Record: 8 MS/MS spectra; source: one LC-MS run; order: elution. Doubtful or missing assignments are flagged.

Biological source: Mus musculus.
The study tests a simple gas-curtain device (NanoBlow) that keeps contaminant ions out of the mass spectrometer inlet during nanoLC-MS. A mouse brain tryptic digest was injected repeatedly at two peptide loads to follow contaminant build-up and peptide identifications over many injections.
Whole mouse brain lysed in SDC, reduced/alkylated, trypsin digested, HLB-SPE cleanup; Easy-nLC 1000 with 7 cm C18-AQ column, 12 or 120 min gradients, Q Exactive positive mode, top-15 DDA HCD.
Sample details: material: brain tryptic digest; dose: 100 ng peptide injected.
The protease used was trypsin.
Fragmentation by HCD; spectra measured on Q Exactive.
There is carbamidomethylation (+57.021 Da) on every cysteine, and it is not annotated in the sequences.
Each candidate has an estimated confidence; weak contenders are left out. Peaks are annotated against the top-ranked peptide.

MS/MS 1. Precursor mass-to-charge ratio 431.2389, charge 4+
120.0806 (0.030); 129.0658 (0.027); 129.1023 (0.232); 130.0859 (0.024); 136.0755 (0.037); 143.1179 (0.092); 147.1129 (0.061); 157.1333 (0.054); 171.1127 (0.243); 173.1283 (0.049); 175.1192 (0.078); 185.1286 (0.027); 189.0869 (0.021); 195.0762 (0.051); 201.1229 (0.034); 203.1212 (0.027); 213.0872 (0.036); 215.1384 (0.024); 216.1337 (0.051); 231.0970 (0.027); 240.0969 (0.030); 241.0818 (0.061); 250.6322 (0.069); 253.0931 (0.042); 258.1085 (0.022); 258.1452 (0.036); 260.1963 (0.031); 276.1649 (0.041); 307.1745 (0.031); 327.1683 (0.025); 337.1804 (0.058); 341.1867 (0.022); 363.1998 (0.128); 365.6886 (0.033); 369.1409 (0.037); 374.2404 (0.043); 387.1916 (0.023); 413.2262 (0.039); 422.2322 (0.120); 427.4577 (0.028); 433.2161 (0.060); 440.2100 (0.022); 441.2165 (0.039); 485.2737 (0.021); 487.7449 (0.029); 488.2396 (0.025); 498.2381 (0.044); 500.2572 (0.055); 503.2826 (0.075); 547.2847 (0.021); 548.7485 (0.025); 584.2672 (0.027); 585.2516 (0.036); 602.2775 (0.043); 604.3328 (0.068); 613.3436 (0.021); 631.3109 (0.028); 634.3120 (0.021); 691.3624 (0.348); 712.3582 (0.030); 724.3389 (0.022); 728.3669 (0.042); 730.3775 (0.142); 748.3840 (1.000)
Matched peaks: 147.1129 (y1 +K), 260.1963 (y2 +L), 374.2404 (y3 +N), 215.1384 (b2 +IT), 730.3775 (b12(2+)), 129.1023 (y1-18), 130.0859 (y1-17), 363.1998 (b6-18(2+)), 136.0755 (immonium Y)
Proposed peptide: ITERDKRPEGYNLK via the M+3 peak (0.35); else TAVEFLSKAVDSPNIK via the M+3 peak (0.10)
More than one sequence is compatible with the scan.
Precursor neutral mass: 1720.926 Da (M+3 peak)

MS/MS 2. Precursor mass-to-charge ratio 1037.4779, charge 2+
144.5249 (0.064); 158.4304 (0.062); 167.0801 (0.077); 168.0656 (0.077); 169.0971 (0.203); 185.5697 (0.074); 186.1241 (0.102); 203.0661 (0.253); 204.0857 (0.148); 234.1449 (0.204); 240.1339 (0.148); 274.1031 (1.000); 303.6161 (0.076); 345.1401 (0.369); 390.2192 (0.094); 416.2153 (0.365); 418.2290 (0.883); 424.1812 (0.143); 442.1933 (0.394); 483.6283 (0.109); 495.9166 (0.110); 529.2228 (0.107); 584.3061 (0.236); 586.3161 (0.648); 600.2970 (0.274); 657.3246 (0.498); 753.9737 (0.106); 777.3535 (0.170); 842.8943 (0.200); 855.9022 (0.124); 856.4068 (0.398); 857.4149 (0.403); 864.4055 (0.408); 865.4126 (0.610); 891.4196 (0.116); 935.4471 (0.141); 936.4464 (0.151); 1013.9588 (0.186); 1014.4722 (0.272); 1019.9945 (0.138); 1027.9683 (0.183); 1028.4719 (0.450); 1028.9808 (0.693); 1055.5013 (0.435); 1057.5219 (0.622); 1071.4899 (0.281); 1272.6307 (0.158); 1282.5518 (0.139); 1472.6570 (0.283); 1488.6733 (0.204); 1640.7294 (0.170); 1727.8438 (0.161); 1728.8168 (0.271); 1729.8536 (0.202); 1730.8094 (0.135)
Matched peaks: 234.1449 (y2 +SK), 418.2290 (y4 +PS), 586.3161 (y6 +PA), 1057.5219 (y11), 1272.6307 (y13 +SK), 1729.8536 (y18), 865.4126 (y18(2+)), 936.4464 (y20(2+) +AA), 203.0661 (b2 +SD), 274.1031 (b3 +A), 345.1401 (b4 +A), 529.2228 (b6 +P(+15.99)A), 1488.6733 (b16), 856.4068 (y9-17), 584.3061 (y12-18(2+)), 1028.4719 (precursor-18(2+)), 1028.9808 (precursor-17(2+)), 169.0971 (internal PA), 857.4149 (y9-17 M+1)
Proposed peptide: SDAAP(+15.99)AASDSKPSSAEPAPSSK (0.35)
Precursor neutral mass: 2072.941 Da

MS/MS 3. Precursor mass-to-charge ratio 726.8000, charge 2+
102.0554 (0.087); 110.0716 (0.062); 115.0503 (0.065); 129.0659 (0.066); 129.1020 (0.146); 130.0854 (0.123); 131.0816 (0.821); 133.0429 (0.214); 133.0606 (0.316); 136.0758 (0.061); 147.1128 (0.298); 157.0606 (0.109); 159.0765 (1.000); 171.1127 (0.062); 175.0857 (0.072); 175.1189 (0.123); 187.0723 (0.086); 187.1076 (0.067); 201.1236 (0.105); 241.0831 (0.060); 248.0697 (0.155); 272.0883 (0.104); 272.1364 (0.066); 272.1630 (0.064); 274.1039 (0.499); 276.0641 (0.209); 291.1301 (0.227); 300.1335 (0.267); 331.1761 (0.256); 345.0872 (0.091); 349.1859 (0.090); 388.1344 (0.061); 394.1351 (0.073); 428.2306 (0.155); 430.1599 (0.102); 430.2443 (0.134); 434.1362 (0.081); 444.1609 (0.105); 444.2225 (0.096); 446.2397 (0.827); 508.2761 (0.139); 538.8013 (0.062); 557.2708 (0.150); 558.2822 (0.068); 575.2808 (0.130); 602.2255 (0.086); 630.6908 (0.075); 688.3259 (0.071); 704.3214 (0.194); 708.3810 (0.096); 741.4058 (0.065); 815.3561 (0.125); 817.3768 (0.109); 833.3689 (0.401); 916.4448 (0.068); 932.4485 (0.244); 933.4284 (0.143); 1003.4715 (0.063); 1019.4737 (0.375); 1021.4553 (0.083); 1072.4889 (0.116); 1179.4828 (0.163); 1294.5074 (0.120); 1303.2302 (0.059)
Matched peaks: 147.1128 (y1 +K), 349.1859 (y2 +W(+15.99)), 446.2397 (y3 +P), 575.2808 (y4 +E), 704.3214 (y5 +E), 833.3689 (y6 +E), 932.4485 (y7 +V), 1019.4737 (y8 +S), 1179.4828 (y9 +C), 1294.5074 (y10 +D), 159.0765 (b2 +SA), 274.1039 (b3 +D), 434.1362 (b4 +C), 129.1020 (y1-18), 130.0854 (y1-17), 331.1761 (y2-18), 428.2306 (y3-18), 557.2708 (y4-18), 815.3561 (y6-18), 602.2255 (b6-18), 131.0816 (a2), 187.0723 (internal AD), 187.1076 (internal SV), 248.0697 (internal CS), 276.0641 (internal DC), 300.1335 (internal PW(+15.99)), 388.1344 (internal EEE), 102.0554 (immonium E), 133.0429 (immonium C(cam))
Proposed peptide: SADCSVEEEPW(+15.99)K (0.75)
Precursor neutral mass: 1451.585 Da

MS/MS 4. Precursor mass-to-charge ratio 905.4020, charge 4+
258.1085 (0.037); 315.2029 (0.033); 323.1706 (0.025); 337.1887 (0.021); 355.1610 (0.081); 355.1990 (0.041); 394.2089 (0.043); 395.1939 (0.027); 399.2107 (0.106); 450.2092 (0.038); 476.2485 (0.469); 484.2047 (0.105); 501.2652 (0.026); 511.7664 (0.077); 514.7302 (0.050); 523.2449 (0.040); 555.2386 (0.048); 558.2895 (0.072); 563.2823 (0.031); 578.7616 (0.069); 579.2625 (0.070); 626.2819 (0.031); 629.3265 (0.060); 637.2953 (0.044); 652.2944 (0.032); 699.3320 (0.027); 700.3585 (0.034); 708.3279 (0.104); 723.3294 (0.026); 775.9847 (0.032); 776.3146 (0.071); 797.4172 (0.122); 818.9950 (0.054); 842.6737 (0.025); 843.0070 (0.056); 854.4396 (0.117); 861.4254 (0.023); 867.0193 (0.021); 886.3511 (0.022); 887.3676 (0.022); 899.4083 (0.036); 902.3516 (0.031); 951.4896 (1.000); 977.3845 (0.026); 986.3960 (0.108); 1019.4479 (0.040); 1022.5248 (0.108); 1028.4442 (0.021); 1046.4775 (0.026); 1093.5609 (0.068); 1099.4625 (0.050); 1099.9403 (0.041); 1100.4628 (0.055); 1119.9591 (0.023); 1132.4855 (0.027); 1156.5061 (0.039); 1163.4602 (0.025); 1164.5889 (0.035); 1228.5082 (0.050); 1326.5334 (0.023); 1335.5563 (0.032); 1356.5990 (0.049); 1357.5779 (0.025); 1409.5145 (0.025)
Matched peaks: 315.2029 (y3 +APK), 501.2652 (y5 +GE), 558.2895 (y6 +G), 629.3265 (y7 +A), 700.3585 (y8 +A), 797.4172 (y9 +P), 399.2107 (y9(2+)), 854.4396 (y10 +G), 951.4896 (y11 +P), 476.2485 (y11(2+)), 1022.5248 (y12 +A), 511.7664 (y12(2+)), 1093.5609 (y13 +A), 1164.5889 (y14 +A), 899.4083 (b9), 450.2092 (b9(2+)), 1356.5990 (b13), 902.3516 (b17(2+)), 986.3960 (b19(2+) +PA), 1163.4602 (b22(2+) +PEQ), 977.3845 (b19-18(2+)), 258.1085 (internal EQ), 323.1706 (internal APGP), 337.1887 (internal PAPA), 355.1610 (internal EQP), 355.1990 (internal PEK), 394.2089 (internal PGPAA), 395.1939 (internal PAPE), 484.2047 (internal EEQP), 555.2386 (internal PEQEA), 563.2823 (internal PAPAPE), 626.2819 (internal PEQEAA), 652.2944 (internal PAPEQE)
Proposed peptide: AEPEKSEGAAEEQPEPAPAPEQEAAAPGPAAGGEAPK with an iron(III) ion in place of three protons (+52.911 Da) (unlocalised) (0.40)
Precursor neutral mass: 3617.579 Da

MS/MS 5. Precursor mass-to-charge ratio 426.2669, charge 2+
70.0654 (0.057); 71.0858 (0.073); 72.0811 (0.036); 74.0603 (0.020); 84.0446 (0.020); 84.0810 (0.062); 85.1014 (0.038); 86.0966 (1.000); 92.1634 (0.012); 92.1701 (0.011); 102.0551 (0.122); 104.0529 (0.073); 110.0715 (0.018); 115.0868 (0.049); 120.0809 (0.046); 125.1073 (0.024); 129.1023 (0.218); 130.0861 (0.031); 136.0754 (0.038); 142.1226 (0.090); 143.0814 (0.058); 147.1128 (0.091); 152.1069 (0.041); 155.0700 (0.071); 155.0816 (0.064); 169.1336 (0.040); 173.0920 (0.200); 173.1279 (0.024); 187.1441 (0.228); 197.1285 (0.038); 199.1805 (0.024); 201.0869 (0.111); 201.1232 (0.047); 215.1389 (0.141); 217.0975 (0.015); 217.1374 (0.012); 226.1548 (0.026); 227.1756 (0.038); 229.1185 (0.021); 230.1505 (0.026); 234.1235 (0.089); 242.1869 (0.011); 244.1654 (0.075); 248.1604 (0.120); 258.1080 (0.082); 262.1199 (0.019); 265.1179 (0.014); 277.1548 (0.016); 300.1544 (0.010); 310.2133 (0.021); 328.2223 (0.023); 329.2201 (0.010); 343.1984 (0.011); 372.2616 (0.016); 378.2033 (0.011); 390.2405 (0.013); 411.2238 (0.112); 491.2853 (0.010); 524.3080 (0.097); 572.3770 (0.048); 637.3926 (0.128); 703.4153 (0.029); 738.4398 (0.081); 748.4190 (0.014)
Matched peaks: 147.1128 (y1 +K), 248.1604 (y2 +T), 411.2238 (y3 +Y), 524.3080 (y4 +L), 637.3926 (y5 +I), 738.4398 (y6 +T), 215.1389 (b2 +LT), 328.2223 (b3 +I), 129.1023 (y1-18), 130.0861 (y1-17), 230.1505 (y2-18), 197.1285 (b2-18), 310.2133 (b3-18), 187.1441 (a2), 199.1805 (internal IL-28), 227.1756 (internal IL), 265.1179 (internal YT), 277.1548 (internal LY), 378.2033 (internal LYT), 390.2405 (internal ILY), 491.2853 (internal TILY), 74.0603 (immonium T), 84.0810 (immonium K-17), 86.0966 (immonium L/I), 136.0754 (immonium Y)
Proposed peptide: LTILYTK (0.99)
Calculated monoisotopic mass: 850.5164 Da
Matched intensity: 59%
Protein: NADH dehydrogenase [ubiquinone] 1 alpha subcomplex subunit 5 (Ndufa5, Q9CPP6)
Precursor neutral mass: 850.519 Da

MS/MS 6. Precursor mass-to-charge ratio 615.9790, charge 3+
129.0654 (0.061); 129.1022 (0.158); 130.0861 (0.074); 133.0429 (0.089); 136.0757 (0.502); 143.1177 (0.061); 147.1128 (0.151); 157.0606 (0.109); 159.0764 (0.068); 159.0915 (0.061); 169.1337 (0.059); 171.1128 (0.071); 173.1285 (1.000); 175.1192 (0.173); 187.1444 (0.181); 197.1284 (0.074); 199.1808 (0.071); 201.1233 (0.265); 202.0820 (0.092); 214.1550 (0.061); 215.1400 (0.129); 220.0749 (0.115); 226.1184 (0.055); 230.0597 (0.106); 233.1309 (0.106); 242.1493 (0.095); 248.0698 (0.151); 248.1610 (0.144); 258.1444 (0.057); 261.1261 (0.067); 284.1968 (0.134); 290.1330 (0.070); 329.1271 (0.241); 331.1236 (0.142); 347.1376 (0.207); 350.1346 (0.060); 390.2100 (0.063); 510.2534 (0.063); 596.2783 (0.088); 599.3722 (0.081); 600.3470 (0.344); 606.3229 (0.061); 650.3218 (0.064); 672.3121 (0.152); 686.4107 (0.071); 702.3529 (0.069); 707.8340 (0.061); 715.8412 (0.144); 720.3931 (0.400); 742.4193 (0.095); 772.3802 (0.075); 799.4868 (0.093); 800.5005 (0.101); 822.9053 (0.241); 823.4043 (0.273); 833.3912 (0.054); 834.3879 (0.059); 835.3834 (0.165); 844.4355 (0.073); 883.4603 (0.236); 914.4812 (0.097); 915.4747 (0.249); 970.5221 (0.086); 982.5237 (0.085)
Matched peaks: 175.1192 (y1 +R), 390.2100 (y3 +SQ), 600.3470 (y5 +PL), 159.0764 (b2 +TG)
Proposed peptide: TGAMLGQSEELQPLSQR via the M+1 peak (0.65); else SYMHRDVITHVVCTK (0.05)
More than one sequence is compatible with the scan.
Precursor neutral mass: 1844.915 Da (M+1 peak)

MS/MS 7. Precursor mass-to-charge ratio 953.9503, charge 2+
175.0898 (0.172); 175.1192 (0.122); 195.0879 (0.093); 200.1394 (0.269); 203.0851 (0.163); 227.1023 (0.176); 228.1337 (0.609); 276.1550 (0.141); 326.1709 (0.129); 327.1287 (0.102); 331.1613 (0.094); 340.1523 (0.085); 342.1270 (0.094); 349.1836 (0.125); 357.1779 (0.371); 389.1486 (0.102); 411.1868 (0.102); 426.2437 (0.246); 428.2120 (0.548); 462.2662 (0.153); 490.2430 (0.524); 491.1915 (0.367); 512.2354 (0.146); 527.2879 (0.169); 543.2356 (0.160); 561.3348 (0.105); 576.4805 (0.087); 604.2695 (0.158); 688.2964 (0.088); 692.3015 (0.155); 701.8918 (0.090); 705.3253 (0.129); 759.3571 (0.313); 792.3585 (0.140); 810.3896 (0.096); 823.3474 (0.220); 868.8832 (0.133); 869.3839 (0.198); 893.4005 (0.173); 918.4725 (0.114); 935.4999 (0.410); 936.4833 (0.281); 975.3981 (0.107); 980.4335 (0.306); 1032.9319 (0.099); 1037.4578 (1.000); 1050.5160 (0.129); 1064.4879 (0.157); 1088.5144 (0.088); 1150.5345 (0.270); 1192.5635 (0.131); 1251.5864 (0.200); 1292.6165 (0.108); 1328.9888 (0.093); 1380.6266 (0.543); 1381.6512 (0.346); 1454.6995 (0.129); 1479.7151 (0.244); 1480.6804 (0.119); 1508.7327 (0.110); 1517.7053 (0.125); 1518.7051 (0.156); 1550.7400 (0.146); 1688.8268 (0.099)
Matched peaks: 331.1613 (y3 +SD(-18.01)K), 491.1915 (y4 +C), 604.2695 (y5 +I), 705.3253 (y6 +T), 792.3585 (y7 +S), 893.4005 (y8 +T), 980.4335 (y9 +S), 1037.4578 (y10 +G), 1150.5345 (y11 +L), 1251.5864 (y12 +T), 1380.6266 (y13 +E), 1479.7151 (y14 +V), 1550.7400 (y15 +A), 228.1337 (b2 +NL), 357.1779 (b3 +E), 428.2120 (b4 +A), 527.2879 (b5 +V), 227.1023 (y2-17), 688.2964 (y6-17), 340.1523 (b3-17), 411.1868 (b4-17), 200.1394 (a2)
Proposed peptide: NLEAVETLGSTSTICSD(-18.01)K (0.75); else NLEAVETLGSTSTICS(-18.01)DK (0.15)
The fragments leave the site open.
Precursor neutral mass: 1905.886 Da

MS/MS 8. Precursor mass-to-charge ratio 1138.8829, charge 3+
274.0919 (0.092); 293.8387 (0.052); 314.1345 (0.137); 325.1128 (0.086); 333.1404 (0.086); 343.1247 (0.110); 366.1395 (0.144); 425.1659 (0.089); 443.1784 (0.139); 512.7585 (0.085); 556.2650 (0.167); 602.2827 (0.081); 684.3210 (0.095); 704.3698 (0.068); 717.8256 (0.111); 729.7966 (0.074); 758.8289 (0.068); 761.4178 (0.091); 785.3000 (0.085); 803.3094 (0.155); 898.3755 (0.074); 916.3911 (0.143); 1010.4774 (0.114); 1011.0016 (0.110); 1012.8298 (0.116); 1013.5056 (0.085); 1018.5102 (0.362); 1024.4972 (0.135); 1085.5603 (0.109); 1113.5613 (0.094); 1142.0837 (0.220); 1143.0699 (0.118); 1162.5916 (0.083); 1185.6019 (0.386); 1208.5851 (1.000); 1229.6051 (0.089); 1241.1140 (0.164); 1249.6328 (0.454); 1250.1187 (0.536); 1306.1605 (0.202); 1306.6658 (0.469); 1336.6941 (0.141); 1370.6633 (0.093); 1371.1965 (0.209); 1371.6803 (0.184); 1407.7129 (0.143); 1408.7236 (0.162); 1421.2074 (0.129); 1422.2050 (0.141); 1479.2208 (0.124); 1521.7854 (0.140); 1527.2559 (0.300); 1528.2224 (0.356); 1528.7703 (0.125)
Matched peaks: 602.2827 (y6), 1024.4972 (y10), 512.7585 (y10(2+)), 556.2650 (y11(2+) +S), 1208.5851 (y12 +P), 1336.6941 (y13 +K), 1407.7129 (y14 +A), 704.3698 (y14(2+)), 1113.5613 (y22(2+)), 1142.0837 (y23(2+) +G), 1185.6019 (y24(2+) +S), 1249.6328 (y25(2+) +Q), 1306.1605 (y26(2+) +I), 1421.2074 (y28(2+) +TE), 803.3094 (b8), 916.3911 (b9 +I), 1527.2559 (b31(2+)), 684.3210 (y7-17), 1241.1140 (y25-17(2+)), 343.1247 (b4-18), 785.3000 (b8-18), 898.3755 (b9-18), 1143.0699 (b23-18(2+)), 314.1345 (internal SEP), 443.1784 (internal EPDT), 1306.6658 (y26(2+) M+1), 1408.7236 (y14 M+1)
Proposed peptide: GSSEPDTEIQSGGGTEVYVLAKPSPPEVSGPADR via the M+1 peak (0.85); else GSSEPDTEIQ(+0.98)SGGGTEVYVLAKPSPPEVSGPADR (0.05)
Either deamidation, or the instrument picked a heavier isotope.
Calculated monoisotopic mass: 3412.6270 Da
Matched intensity: 59%
Precursor neutral mass: 3413.627 Da (M+1 peak)